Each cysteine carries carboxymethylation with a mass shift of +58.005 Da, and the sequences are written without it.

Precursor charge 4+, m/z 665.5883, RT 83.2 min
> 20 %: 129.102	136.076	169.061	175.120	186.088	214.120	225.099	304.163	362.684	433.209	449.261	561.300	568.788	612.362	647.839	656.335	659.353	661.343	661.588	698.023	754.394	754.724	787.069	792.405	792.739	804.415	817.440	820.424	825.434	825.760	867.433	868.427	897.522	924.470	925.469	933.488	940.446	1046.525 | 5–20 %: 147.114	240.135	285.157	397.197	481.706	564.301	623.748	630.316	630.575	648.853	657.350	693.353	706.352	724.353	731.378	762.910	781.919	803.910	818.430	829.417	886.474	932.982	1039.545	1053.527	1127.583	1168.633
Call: ANVNAVDKLESSHQLISEYKEER (0.99)
PTMs: none | Chemical formula: C113H183N33O41 | Calculated mass: 2658.3249 Da | Precursor error: -0.3 ppm | Matched intensity: 46% | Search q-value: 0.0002 | Source protein: Ankyrin repeat domain-containing protein 26 (ANKRD26, Q9UPS8)
Peak annotations: {"y1 +R": 175.120, "y2 +E": 304.163, "y3 +E": 433.209, "y4 +K": 561.300, "y5 +Y": 724.353, "y5²⁺": 362.684, "y7 +SE": 940.446, "y8 +I": 1053.527, "y10²⁺ +QL": 647.839, "y15²⁺": 924.470, "y16³⁺ +K": 659.353, "y19³⁺ +AVD": 754.394, "y20³⁺ +N": 792.405, "y21³⁺ +V": 825.434, "b2 +AN": 186.088, "b3 +V": 285.157, "b15²⁺": 803.910, "y5-H2O": 706.352, "b2-NH3": 169.061, "p-NH3⁴⁺": 661.343, "imm Y": 136.076, "p-NH3⁴⁺ iso1": 661.588, "y19³⁺ iso1": 754.724, "y20³⁺ iso1": 792.739, "b15²⁺ iso1": 804.415}

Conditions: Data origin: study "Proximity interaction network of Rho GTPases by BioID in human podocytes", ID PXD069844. Origin (species): Homo sapiens. The sample: material: immortalized podocytes, streptavidin pulldown; treatment: BioID bait Rac1; genotype: wild type. Digested with trypsin. Source instrument: Orbitrap Fusion.